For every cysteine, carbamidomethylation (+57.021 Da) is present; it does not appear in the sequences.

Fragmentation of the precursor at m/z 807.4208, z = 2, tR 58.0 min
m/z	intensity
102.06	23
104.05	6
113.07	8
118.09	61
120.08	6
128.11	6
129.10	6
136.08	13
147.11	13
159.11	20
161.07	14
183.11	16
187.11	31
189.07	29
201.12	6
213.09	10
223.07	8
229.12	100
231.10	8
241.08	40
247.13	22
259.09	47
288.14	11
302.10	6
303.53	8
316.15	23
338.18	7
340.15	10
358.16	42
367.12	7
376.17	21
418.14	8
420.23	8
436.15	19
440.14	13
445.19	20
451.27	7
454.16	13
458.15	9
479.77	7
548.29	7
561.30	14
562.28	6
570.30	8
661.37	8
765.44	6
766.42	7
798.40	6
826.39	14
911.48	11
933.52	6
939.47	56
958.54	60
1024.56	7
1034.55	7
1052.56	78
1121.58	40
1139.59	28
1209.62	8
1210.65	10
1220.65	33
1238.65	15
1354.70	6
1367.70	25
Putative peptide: GMVNTVSHLISVEEV 98%
Mods: none
Elemental formula: C69H116N18O24S
Intensity explained: 75%
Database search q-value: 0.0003
Precursor neutral mass: 1612.827 Da
Residues whose order the peaks leave open: G1-M2, N4-H8
Explained peaks: 118.09 y1, 247.13 y2, 376.17 y3, 562.28 y5, 189.07 b2, 288.14 b3, 826.39 b8, 939.47 b9, 1052.56 b10, 1139.59 b11, 570.30 b11^2+, 1238.65 b12, 1367.70 b13, 229.12 y2-18, 358.16 y3-18, 1034.55 b10-18, 1121.58 b11-18, 561.30 b11-18^2+, 1220.65 b12-18, 161.07 a2, 798.40 a8, 911.48 a9, 1024.56 a10, 159.11 int VS-28, 183.11 int TV-18, 187.11 int VS, 201.12 int TV, 231.10 int EE-28, 241.08 int EE-18, 259.09 int EE, 316.15 int SVE, 338.18 int SHL, 445.19 int SVEE, 451.27 int SHLI, 102.06 immonium E, 104.05 immonium M

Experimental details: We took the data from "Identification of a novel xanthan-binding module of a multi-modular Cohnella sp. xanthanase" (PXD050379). Sample organism: Cohnella sp. Experimental condition: strain: 56 VKM B-36720; genome: JAZDQE000000000; material: culture supernatant (secretome); extract: in-gel tryptic digest. The peptides result from digestion with trypsin. Fragmentation: HCD; instrument: Q Exactive HF.